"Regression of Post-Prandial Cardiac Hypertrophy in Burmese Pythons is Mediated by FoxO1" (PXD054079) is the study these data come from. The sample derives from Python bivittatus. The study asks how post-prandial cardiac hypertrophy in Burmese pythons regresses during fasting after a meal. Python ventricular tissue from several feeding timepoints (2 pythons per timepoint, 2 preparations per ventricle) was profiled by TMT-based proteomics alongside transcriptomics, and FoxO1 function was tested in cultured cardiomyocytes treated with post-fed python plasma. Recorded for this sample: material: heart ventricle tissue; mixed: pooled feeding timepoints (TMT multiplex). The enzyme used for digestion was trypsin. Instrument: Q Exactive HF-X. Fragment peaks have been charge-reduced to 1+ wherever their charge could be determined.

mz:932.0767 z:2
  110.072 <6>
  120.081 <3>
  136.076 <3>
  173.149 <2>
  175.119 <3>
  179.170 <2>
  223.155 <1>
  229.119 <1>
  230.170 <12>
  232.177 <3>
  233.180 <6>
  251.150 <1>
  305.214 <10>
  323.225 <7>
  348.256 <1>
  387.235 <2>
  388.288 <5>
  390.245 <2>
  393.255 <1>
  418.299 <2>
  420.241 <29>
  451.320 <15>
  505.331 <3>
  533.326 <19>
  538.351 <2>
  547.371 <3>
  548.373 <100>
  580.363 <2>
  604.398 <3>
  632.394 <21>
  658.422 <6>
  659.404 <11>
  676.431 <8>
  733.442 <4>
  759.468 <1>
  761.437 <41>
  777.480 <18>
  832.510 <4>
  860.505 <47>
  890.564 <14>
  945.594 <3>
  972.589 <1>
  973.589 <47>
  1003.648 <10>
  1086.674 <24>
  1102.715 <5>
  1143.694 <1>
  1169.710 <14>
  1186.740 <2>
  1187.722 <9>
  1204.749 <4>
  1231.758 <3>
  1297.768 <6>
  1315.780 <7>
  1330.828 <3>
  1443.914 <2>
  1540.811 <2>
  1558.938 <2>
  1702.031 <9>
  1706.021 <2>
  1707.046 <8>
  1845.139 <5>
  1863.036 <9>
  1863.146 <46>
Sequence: [TMTpro]-DIVEVLLTQPK[TMTpro] - 0.99
Calculated monoisotopic mass: 1862.1374 Da | Precursor error: +0.8 ppm | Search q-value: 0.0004 | Taxon: Python bivittatus
Matched peaks:
229.119: internal VE
305.214: cleaved tag
420.241: b1
451.320: y1
505.331: a2
533.326: b2
548.373: y2
604.398: a3
632.394: b3
658.422: y3-18
659.404: y3-17
676.431: y3
733.442: a4
759.468: y4-18
761.437: b4
777.480: y4
832.510: a5
860.505: b5
890.564: y5
945.594: a6
973.589: b6
1003.648: y6
1086.674: b7
1102.715: y7
1169.710: b8-18
1187.722: b8
1231.758: y8
1297.768: b9-18
1315.780: b9
1330.828: y9
1443.914: y10
1863.146: precursor